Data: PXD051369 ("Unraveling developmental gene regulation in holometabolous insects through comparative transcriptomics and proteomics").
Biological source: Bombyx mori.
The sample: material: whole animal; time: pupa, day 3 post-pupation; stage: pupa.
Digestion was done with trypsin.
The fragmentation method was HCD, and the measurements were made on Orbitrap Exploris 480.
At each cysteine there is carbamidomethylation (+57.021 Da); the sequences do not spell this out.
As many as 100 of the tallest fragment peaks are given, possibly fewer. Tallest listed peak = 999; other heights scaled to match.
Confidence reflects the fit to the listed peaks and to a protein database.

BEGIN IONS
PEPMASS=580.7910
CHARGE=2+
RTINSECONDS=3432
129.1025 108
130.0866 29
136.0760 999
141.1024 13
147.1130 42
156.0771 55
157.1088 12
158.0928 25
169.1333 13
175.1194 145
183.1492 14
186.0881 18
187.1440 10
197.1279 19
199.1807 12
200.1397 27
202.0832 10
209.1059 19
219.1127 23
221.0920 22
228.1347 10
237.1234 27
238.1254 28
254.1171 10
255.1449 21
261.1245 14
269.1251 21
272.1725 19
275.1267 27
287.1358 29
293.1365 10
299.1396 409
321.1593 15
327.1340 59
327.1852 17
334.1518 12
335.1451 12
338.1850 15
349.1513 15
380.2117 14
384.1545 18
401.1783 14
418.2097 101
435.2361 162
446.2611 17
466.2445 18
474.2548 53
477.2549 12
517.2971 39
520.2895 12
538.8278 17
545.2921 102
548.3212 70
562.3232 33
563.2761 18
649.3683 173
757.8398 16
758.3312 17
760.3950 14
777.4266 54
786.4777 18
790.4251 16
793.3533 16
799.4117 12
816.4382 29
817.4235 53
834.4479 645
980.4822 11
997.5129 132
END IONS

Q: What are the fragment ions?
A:
m/z 175.1194: y1
m/z 338.1850: y2
m/z 435.2361: y3
m/z 548.3212: y4
m/z 649.3683: y5
m/z 777.4266: y6
m/z 834.4479: y7
m/z 997.5129: y8
m/z 327.1340: b2
m/z 384.1545: b3
m/z 157.1088: y1-H2O
m/z 158.0928: y1-NH3
m/z 321.1593: y2-NH3
m/z 418.2097: y3-NH3
m/z 760.3950: y6-NH3
m/z 380.2117: y6-H2O(2+)
m/z 816.4382: y7-H2O
m/z 817.4235: y7-NH3
m/z 980.4822: y8-NH3
m/z 299.1396: a2
m/z 186.0881: internal GQ
m/z 221.0920: internal YG
m/z 261.1245: internal PY
m/z 269.1251: internal GQT-H2O
m/z 287.1358: internal GQT
m/z 349.1513: internal YGQ
m/z 136.0760: imm Y

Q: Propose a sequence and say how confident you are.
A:
  YYGQTLPYR, almost certain, 99%

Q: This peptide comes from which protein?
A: Serine protease K12H4.7 (A0A8R2AP13), residues 119 to 127.